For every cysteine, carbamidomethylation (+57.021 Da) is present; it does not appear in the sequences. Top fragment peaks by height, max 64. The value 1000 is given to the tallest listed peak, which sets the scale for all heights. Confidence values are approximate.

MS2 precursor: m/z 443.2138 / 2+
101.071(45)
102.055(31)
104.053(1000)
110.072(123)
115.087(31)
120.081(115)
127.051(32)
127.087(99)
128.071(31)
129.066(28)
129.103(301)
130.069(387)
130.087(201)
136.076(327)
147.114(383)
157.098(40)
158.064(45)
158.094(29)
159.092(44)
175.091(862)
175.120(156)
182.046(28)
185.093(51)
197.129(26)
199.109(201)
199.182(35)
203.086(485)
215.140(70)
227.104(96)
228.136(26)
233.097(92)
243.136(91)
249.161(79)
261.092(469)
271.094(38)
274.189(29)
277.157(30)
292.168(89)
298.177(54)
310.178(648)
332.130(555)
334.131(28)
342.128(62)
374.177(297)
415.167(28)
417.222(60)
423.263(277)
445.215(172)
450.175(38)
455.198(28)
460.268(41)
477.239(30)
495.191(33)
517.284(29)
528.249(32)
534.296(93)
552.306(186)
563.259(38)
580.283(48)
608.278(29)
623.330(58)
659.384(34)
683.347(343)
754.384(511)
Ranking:
1) MAMELYK	0.99
PTMs: none
Chemical formula: C39H64N8O11S2
Theoretical neutral mass: 884.4136 Da
Source protein: C4b-binding protein alpha chain isoform X1 (C4BPA, A0A6J2ESF8)
Protein positions: 598-604
Protein's organism: Zalophus californianus
Observed mass: 884.413 Da
Order taken from the database: none
Annotated peaks: Imm-M = 104.053 | a2 = 175.091 | y2 = 310.178 | int. AME = 332.130 | y6 = 754.384 | b2 = 203.086 | int. ME = 261.092 | y1 = 147.114 | y5 = 683.347 | Imm-Y = 136.076 | y1-18 = 129.103 | int. MEL = 374.177 | y3 = 423.263 | y1-17 = 130.087 | y4 = 552.306 | int. AMEL = 445.215 | y4-18 = 534.296 | int. ME-28 = 233.097 | int. EL = 243.136 | y2-18 = 292.168 | int. LY-28 = 249.161 | int. EL-28 = 215.140 | Imm-E = 102.055 | int. LY = 277.157 | b3 = 334.131

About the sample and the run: Sample organism: Zalophus californianus. Re-analysis of undepleted plasma from California sea lions with or without chronic domoic acid toxicosis, to find candidate protein markers of the disease. 31 plasma samples (14 with toxicosis, 17 without) were analysed in randomized order by label-free shotgun proteomics, with a pooled sample as technical replicate. Sample details: material: plasma, undepleted. Digestion enzyme: trypsin. Acquisition was done on Orbitrap Fusion Lumos.